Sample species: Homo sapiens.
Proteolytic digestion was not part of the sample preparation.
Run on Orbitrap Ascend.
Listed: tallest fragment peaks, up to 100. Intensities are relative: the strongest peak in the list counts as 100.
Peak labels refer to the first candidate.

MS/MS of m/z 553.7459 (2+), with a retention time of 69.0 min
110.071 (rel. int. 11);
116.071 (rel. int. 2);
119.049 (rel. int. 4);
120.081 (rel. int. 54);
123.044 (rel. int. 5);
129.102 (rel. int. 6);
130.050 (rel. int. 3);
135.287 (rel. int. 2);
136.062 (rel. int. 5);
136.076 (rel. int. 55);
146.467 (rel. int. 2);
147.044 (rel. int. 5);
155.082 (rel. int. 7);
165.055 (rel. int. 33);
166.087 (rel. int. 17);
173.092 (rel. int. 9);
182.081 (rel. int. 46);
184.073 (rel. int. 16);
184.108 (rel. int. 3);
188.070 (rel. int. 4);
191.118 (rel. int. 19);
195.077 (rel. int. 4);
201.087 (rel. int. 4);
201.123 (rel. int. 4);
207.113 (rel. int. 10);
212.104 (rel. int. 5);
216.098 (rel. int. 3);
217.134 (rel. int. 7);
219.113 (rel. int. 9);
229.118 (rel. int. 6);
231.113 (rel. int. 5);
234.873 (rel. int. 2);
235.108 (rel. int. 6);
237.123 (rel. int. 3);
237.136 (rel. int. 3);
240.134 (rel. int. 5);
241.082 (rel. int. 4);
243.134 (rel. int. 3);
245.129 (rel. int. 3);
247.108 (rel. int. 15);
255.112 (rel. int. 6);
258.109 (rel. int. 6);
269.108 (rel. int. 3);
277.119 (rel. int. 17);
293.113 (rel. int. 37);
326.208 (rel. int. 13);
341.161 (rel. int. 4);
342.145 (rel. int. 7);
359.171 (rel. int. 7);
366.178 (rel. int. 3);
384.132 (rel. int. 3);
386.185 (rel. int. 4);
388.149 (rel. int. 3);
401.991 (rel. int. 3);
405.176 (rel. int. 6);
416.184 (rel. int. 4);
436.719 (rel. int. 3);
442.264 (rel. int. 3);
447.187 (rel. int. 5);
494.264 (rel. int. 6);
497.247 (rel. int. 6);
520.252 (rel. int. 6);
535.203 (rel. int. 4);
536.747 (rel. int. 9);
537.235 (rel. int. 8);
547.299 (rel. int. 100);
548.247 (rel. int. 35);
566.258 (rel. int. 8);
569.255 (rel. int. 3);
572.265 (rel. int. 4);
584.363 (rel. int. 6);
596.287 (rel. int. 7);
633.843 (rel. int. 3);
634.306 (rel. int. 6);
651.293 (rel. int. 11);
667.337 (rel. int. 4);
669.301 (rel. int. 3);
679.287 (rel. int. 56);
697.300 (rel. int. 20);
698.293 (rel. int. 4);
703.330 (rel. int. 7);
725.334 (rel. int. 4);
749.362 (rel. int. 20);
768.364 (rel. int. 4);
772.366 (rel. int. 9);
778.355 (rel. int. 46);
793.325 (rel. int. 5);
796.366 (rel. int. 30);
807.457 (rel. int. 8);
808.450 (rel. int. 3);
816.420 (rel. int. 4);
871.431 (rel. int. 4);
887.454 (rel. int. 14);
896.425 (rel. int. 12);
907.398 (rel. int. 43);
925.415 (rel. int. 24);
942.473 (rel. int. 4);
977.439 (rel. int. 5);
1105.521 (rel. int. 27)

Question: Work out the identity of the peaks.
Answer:
182.081  y1 +Y
793.325  y6
977.439  y8 +AL
201.087  b2 +EA
566.258  b5 +LDH
697.300  b6 +M
796.366  b7 +V
925.415  b8 +E
293.113  y2-H2O
548.247  b5-H2O
679.287  b6-H2O
778.355  b7-H2O
907.398  b8-H2O
173.092  a2
669.301  a6
366.178  int LDH
384.132  int DHM
110.071  imm. H
136.076  imm. Y

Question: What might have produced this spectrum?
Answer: {"EALDHMVEY": "99%"}

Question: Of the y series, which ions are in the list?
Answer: y1, y6 and y8.

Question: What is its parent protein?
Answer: Perilipin-3 (PLIN3, O60664), residues 399 to 407.